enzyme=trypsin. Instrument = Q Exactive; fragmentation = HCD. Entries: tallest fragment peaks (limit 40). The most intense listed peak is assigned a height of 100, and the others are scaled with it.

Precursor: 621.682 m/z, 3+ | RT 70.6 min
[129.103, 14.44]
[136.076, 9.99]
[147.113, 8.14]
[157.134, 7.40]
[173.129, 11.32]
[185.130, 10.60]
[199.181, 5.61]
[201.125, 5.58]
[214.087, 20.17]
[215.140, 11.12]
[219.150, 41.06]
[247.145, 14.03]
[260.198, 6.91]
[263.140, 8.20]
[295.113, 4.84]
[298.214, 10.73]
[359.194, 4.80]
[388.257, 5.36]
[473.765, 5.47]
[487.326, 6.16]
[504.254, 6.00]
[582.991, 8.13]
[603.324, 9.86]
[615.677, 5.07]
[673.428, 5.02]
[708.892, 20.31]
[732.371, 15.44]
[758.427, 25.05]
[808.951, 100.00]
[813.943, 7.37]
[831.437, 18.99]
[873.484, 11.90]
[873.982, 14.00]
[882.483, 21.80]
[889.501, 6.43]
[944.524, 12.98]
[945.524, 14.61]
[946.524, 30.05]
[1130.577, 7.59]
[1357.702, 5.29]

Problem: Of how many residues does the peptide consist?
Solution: The peptide has 16 residues.

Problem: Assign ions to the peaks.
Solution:
- 147.113: y1 +K
- 260.198: y2 +L
- 388.257: y3 +Q
- 487.326: y4 +V
- 673.428: y6 +SV
- 889.501: y8 +SE
- 708.892: y12^2+
- 758.427: y13^2+ +V
- 808.951: y14^2+ +T
- 882.483: y15^2+ +F
- 247.145: b2 +VF
- 129.103: y1-18
- 873.484: y15-18^2+
- 219.150: a2
- 615.677: precursor-18^3+
- 173.129: internal TV-28
- 201.125: internal TV
- 873.982: y15-18^2+ isotope

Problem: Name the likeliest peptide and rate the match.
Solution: VFTVLREESESVVQLK
Reliability: 99%

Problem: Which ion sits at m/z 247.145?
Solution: The identity of the m/z 247.145 peak is b2: the first 2 residues (VF), charge 1+.

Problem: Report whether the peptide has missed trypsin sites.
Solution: 1; cleavage was missed after R6.

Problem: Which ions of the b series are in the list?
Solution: b2.